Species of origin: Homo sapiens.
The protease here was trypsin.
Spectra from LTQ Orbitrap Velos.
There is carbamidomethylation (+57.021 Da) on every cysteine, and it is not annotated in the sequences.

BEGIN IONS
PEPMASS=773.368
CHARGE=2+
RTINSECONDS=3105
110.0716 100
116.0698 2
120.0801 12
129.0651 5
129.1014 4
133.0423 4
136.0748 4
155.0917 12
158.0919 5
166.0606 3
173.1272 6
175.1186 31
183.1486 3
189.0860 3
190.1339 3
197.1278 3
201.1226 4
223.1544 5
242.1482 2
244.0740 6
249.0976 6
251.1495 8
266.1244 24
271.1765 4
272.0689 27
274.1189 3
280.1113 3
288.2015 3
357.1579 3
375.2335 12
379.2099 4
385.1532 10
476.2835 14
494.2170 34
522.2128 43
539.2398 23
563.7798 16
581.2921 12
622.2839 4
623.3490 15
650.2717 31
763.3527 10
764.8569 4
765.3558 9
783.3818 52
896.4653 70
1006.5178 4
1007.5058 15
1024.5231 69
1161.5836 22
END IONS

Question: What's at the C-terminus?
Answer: Arginine (R).

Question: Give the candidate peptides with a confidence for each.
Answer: [Gln->pyro-Glu]-QCIHQLCFTSLR, probability 0.99

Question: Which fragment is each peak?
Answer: 110.07: imm(H); 120.08: imm(F); 133.04: imm(C(cam)); 158.09: y1-NH3; 173.13: int(SL-CO); 175.12: y1; 189.09: int(TS); 201.12: int(SL); 223.15: int(IH-CO); 242.15: int(QL); 244.07: a2; 251.15: int(IH); 266.12: int(HQ); 271.18: y2-NH3; 272.07: b2; 274.12: int(CI); 288.20: y2; 357.16: a3; 375.23: y3; 379.21: int(IHQ); 385.15: b3; 476.28: y4; 494.22: a4; 522.21: b4; 539.24: int(CIHQ); 581.29: y9²⁺; 623.35: y5; 650.27: b5; 763.35: b6; 764.86: prec-NH3²⁺; 783.38: y6; 896.47: y7; 1006.52: y8-H2O; 1007.51: y8-NH3; 1024.52: y8; 1161.58: y9

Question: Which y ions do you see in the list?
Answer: y1, y2, y3, y4, y5, y6, y7, y8 and y9.

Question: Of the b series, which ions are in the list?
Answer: b2, b3, b4, b5 and b6.

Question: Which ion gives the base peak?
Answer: The ion observed at m/z 110.0716 is imm(H). It represents the immonium ion of histidine.

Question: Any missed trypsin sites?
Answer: No missed sites.